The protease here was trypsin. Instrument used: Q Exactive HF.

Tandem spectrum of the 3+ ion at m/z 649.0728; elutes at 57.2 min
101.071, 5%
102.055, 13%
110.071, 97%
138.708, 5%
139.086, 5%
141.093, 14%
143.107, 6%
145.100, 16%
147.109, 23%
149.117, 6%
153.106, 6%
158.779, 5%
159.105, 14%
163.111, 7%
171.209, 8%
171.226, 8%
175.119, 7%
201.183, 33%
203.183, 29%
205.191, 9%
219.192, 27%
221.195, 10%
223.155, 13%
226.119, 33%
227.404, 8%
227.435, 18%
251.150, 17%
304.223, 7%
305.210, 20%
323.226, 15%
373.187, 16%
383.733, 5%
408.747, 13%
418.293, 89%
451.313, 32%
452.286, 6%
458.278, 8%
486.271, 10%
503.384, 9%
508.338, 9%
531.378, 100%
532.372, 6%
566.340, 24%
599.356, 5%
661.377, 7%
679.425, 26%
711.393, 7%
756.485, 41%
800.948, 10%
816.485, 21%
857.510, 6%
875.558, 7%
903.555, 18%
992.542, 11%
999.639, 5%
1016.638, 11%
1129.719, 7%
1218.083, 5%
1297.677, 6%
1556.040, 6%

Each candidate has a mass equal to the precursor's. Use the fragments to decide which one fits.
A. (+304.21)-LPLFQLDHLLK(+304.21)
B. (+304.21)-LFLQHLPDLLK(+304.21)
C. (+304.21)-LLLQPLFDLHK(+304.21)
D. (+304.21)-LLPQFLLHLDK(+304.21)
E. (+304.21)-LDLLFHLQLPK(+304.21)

Choice D ((+304.21)-LLPQFLLHLDK(+304.21)). b and y ions with a match: 4 for A, 2 for B, 6 for C, 11 for D and 2 for E.

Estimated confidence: confident
Fragment matches: 451.313 y1 | 566.340 y2 | 679.425 y3 | 816.485 y4 | 408.747 y4^2 | 418.293 b1 | 531.378 b2 | 756.485 b4 | 903.555 b5 | 1016.638 b6 | 1129.719 b7 | 503.384 a2 | 875.558 a5 | 223.155 internal LH-CO | 226.119 internal PQ | 251.150 internal LH | 373.187 internal PQF | 486.271 internal LPQF | 101.071 imm. Q | 110.071 imm. H | 305.210 whole tag